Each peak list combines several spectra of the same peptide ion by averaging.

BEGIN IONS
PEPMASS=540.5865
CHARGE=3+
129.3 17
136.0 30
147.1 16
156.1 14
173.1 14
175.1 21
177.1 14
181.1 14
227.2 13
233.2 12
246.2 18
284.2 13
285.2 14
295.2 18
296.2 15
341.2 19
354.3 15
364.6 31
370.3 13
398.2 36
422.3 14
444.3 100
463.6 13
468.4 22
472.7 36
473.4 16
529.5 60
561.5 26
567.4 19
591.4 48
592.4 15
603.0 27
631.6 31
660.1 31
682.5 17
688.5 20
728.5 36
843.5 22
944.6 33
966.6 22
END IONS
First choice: EN(deam)GGGFLTDHFPTAR
P(correct): 99%
Lower-ranked matches: nothing close
Molecular formula: C71H102N20O24 | Theoretical neutral mass: 1618.7376 Da | Share of listed intensity explained: 63% | Backbone bonds with an ion: 12 of 14 | Order not fixed by the main ion series: E1-N2, P12-T13
Marked peaks: 175.1 -> y1 | 246.2 -> y2 | 444.3 -> y4 | 591.4 -> y5 | 728.5 -> y6 | 843.5 -> y7 | 422.3 -> y7(2+) | 944.6 -> y8 | 472.7 -> y8(2+) | 529.5 -> y9(2+) | 603.0 -> y10(2+) | 631.6 -> y11(2+) | 660.1 -> y12(2+) | 688.5 -> y13(2+) | 227.2 -> b2-H2O | 284.2 -> b3-H2O | 285.2 -> b3-NH3 | 341.2 -> b4-H2O | 398.2 -> b5-H2O | 592.4 -> y5+i

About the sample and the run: Derived from Zea mays. The experiment used HCD for fragmentation. Fragments were measured at unit resolution, so match them within 0.5 m/z.